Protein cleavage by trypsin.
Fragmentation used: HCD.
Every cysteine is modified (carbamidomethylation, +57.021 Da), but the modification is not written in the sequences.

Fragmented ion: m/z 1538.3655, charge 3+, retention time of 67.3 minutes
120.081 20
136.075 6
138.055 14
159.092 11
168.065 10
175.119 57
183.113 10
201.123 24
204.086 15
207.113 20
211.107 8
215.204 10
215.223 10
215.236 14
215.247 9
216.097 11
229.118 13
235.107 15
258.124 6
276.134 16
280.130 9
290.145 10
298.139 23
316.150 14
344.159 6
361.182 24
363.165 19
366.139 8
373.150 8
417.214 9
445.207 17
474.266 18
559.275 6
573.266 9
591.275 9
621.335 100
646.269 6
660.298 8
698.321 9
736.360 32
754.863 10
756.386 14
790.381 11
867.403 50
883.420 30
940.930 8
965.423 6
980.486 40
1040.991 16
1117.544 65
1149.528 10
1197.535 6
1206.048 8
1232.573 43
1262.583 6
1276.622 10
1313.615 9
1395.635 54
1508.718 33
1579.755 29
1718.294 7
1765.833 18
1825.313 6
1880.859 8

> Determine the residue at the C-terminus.
Arginine, written R.

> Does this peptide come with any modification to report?
The answer is no.

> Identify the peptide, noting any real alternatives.
EVSFQSTGESEWKDTNYTLNTDSLDWALYDHLMDFLADR (0.99)

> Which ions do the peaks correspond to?
* 175.119 = y1
* 290.145 = y2
* 361.182 = y3
* 474.266 = y4
* 621.335 = y5
* 736.360 = y6
* 867.403 = y7
* 980.486 = y8
* 1117.544 = y9
* 559.275 = y9++
* 1232.573 = y10
* 1395.635 = y11
* 698.321 = y11++
* 1508.718 = y12
* 754.863 = y12++
* 1579.755 = y13
* 790.381 = y13++
* 1765.833 = y14
* 883.420 = y14++
* 1880.859 = y15
* 940.930 = y15++
* 1040.991 = y17++
* 1206.048 = y20++
* 1262.583 = y21++
* 229.118 = b2
* 316.150 = b3
* 591.275 = b5
* 965.423 = b9
* 344.159 = y3-NH3
* 1197.535 = y20-NH3++
* 211.107 = b2-H2O
* 298.139 = b3-H2O
* 445.207 = b4-H2O
* 573.266 = b5-H2O
* 660.298 = b6-H2O
* 201.123 = a2
* 207.113 = internal SF-CO
* 216.097 = internal QS
* 235.107 = internal SF
* 258.124 = internal WA
* 276.134 = internal FQ
* 363.165 = internal SFQ
* 373.150 = internal DWA
* 120.081 = immonium F
* 136.075 = immonium Y
* 159.092 = immonium W